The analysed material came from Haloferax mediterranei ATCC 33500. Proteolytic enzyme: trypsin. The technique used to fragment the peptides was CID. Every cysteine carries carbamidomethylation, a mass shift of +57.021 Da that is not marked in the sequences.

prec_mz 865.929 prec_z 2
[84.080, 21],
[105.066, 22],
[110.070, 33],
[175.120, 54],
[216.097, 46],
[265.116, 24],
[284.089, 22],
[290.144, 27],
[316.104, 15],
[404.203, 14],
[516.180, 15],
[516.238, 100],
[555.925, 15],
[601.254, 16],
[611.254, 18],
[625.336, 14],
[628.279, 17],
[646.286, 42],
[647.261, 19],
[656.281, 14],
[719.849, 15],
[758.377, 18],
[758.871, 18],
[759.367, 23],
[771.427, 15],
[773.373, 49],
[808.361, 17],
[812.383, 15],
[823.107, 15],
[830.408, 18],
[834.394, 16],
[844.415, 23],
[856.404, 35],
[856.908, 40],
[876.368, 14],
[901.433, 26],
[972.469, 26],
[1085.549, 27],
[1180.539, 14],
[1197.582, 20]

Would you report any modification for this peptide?
None to report.

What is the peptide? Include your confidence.
SQMGEILAQGSLPEDR
Probability correct: 0.90

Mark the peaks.
* 175.120 = y1+
* 290.144 = y2+
* 516.238 = y4+
* 773.373 = y7+
* 901.433 = y8+
* 972.469 = y9+
* 1085.549 = y10+
* 758.377 = y14++
* 216.097 = b2+
* 646.286 = b6+
* 759.367 = b7+
* 830.408 = b8+
* 516.180 = b5-NH3+
* 628.279 = b6-H2O+
* 812.383 = b8-H2O+
* 1197.582 = b12-H2O+
* 856.908 = prec-H2O++